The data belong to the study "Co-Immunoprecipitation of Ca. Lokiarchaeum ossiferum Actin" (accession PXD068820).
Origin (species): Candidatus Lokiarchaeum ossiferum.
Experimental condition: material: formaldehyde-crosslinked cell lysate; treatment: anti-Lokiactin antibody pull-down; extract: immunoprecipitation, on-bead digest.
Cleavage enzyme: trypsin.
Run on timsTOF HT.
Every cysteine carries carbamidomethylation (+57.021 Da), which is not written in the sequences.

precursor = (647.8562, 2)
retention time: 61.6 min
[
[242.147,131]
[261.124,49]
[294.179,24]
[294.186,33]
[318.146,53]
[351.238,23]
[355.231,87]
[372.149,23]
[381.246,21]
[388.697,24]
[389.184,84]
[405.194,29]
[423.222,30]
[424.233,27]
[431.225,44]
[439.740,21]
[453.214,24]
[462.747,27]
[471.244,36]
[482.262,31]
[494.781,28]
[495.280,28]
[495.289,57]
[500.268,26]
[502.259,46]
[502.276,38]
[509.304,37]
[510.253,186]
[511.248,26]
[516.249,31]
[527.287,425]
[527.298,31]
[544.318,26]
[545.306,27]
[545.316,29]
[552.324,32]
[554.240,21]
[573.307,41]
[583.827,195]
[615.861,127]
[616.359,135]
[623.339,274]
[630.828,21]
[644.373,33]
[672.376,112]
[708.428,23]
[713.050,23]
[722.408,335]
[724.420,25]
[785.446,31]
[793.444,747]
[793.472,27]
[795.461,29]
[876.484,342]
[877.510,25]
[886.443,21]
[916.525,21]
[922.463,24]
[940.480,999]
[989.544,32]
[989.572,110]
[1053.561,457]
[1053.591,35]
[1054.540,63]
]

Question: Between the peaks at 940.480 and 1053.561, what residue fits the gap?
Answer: The interval measures 113.081 and matches leucine or isoleucine (L/I), residue mass 113.084.

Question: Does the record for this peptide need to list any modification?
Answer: Yes, it has oxidation on M5.

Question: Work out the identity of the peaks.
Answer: 294.18 y2+; 423.22 y3+; 510.25 y4+; 623.34 y5+; 722.41 y6+; 793.44 y7+; 940.48 y8+; 1053.56 y9+; 527.29 y9++; 583.83 y10++; 242.15 b3+; 355.23 b4+; 502.28 b5+; 573.31 b6+; 672.38 b7+; 785.45 b8+; 876.48 y8-CH4SO+; 922.46 y8-H2O+; 495.29 y9-CH4SO++; 509.30 b6-CH4SO+; 615.86 parent-CH4SO++; 261.12 int(IM(+15.99)); 318.15 int(M(+15.99)AV); 616.36 parent-CH4SO++ 13C

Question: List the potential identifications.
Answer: GAIIM(+15.99)AVLSEFK
Conf.: very strong
Close rivals: none found